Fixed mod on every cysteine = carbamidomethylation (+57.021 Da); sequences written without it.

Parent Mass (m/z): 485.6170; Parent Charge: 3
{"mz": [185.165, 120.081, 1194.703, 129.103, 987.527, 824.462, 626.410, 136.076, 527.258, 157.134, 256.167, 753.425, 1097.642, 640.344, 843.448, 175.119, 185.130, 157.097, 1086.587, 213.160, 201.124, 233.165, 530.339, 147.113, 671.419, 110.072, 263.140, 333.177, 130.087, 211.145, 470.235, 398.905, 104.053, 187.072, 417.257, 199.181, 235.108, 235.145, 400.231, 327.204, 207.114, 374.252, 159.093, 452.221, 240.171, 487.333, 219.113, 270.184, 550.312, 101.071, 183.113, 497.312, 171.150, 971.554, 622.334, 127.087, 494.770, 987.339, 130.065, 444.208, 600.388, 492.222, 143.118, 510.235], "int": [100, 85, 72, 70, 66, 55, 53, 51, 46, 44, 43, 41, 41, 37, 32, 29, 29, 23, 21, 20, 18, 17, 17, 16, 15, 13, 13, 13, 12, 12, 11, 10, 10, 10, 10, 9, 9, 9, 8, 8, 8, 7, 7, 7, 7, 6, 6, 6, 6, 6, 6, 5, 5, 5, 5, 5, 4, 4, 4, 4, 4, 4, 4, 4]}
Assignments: [(147.113, "y1 +K"), (333.177, "y3 +GE"), (470.235, "y4 +H"), (527.258, "y5 +G"), (640.344, "y6 +I"), (753.425, "y7 +L"), (824.462, "y8 +A"), (987.527, "y9 +Y"), (1086.587, "y10 +V"), (213.160, "b2 +LV"), (270.184, "b3 +G"), (129.103, "y1-H2O"), (130.087, "y1-NH3"), (452.221, "y4-H2O"), (510.235, "y5-NH3"), (622.334, "y6-H2O"), (185.165, "a2"), (256.167, "internal VGV"), (110.072, "H immonium"), (136.076, "Y immonium")]
First choice: LVGVVYALIGHGEK, high, 99%
Modifications: none
Mass error: -0.1 ppm
Backbone bonds with an ion: 11 of 13
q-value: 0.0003
Observed mass: 1453.829 Da

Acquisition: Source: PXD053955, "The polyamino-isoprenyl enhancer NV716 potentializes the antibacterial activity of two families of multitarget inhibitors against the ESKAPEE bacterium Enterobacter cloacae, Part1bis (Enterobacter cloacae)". The sample originates from Enterobacter cloacae. Sample conditions: strain: ATCC 23355; material: cell lysate; extract: streptavidin enrichment of click-labelled proteins. Peptides were generated by digestion with trypsin. MS/MS acquired on Q Exactive Plus. These are deconvoluted peaks, so an ion of higher charge, the precursor included, can appear at its 1+ m/z.